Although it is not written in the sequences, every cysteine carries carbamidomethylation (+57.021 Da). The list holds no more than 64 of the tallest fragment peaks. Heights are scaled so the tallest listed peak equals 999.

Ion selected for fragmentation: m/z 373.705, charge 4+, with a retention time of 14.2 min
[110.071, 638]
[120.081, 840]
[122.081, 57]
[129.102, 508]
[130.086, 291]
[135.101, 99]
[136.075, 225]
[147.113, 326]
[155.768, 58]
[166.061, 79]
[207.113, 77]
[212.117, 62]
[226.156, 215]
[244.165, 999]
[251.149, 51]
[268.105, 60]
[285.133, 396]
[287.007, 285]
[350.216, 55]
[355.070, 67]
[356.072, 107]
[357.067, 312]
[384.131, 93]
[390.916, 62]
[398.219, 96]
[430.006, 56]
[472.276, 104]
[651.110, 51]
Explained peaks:
y1+ 147.113
y2+ 244.165
y4+ 472.276
b2+ 285.133
b3+ 398.219
b5+++ 212.117
y1-H2O+ 129.102
y1-NH3+ 130.086
y2-H2O+ 226.156
int(HI) 251.149
int(HIV) 350.216
H immonium 110.071
F immonium 120.081
Best candidate: FHIVHGDTLLDPK
Conf.: 0.99
Modifications: none | Molecular formula: C69H106N18O19 | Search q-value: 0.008 | Organism: Helicobacter pylori | Order taken from the database: F1-H2, V4-H5, G6-L9, L10-D11

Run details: enzyme=trypsin.